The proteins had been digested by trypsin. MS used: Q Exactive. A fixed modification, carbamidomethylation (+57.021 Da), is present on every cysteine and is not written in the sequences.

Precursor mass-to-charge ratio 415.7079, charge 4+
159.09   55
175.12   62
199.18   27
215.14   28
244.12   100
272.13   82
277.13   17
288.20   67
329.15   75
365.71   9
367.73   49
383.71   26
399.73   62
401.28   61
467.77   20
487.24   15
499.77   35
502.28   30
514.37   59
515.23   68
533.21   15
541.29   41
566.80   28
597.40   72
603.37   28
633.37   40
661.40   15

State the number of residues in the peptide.
Residues: 13.

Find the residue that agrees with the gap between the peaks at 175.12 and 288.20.
The match is leucine or isoleucine (L/I): gap 113.08, residue mass 113.08.

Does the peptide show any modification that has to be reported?
Yes, the peptide is modified: oxidation on M5 and oxidation on M9.

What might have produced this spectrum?
RDGWM(ox)AEHM(ox)LILR
Conf.: 99%
Other candidates: none

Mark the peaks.
159.09,W immonium
175.12,y(1)
272.13,b(2)
288.20,y(2)
329.15,b(3)
367.73,y(6)-64^2
399.73,y(6)^2
401.28,y(3)
467.77,y(8)-64^2
487.24,a(4)
499.77,y(8)^2
514.37,y(4)
515.23,b(4)
597.40,y(5)-64
661.40,y(5)

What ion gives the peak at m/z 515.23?
That peak, m/z 515.23, is b(4): the first 4 residues (RDGW), charge 1+.

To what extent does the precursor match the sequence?
m/z (calc) = 415.7078; error = +0.2 ppm.

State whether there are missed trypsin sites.
The chain stayed uncut after R1, which makes 1.